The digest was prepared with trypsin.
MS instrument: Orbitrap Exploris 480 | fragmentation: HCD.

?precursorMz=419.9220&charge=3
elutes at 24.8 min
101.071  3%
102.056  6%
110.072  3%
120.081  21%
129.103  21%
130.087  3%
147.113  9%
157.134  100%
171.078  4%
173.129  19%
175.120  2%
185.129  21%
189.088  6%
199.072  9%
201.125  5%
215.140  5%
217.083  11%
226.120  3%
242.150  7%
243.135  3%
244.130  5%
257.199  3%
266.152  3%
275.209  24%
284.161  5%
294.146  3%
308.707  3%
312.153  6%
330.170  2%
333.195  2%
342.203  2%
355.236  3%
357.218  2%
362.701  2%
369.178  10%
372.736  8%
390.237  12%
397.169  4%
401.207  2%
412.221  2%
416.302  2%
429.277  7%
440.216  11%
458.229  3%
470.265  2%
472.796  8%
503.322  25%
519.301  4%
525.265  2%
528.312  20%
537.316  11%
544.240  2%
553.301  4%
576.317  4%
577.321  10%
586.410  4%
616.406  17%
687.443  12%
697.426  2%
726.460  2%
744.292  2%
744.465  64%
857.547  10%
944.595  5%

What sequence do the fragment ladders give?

Precursor record: m/z 419.9220 | charge 3+ | neutral mass 1256.744 Da.

y fragments, read from the C-terminus, starting with one water and one proton (19.018):
y1 147.113: +128.095 = K
y2 275.209: +128.096 = K
y3 390.237: +115.028 = D
y4 503.322: +113.085 = L/I
y5 616.406: +113.084 = L/I
y6 687.443: +71.037 = A
y7 744.465: +57.022 = G
y8 857.547: +113.082 = L/I
Gap between the last y ion and the whole peptide (MH+): 400.20 = an unassigned stretch

Beginning at a proton (1.007), read the b ions from the N-terminus:
b2 185.129: +184.122 = a gap, perhaps A + L/I
b4 401.207: +216.078 = a gap, perhaps C + L/I, or D + T, or E + S

Putting the steps together: {184.122}{216.078}LGALLDKK. This is not a full sequence. I and L are not distinguished.

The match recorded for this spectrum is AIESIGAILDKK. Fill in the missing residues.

AI weighs 184.121, for the gap of 184.122.
ES weighs 216.075, for the gap of 216.078.
The peptide's calculated mass is 1256.734 Da.

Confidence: very high
Fragment ions: a(2) 157.134; y(7) 744.465; y(4) 503.322; y(2) 275.209; b(2) 185.129; y(1)-18 129.103; y(10)-18^2 528.312; internal-SI-28 173.129; y(5) 616.406; y(3) 390.237; y(6) 687.443; internal-ES 217.083; y(10)^2 537.316; y(8) 857.547; internal-ES-18 199.072; y(1) 147.113; y(9)^2 472.796; y(7)^2 372.736; internal-IGA 242.150; y(8)^2 429.277; internal-ES-28 189.088; Imm-E 102.056; internal-SI 201.125; internal-DK 244.130; internal-IE-28 215.140; b(6)-18 553.301; y(1)-17 130.087; internal-IGAI 355.236; internal-IE 243.135; y(2)-18 257.199; y(5)^2 308.707; internal-LDK 357.218; y(7)-18 726.460; b(4) 401.207; internal-IES 330.170; internal-ILD 342.203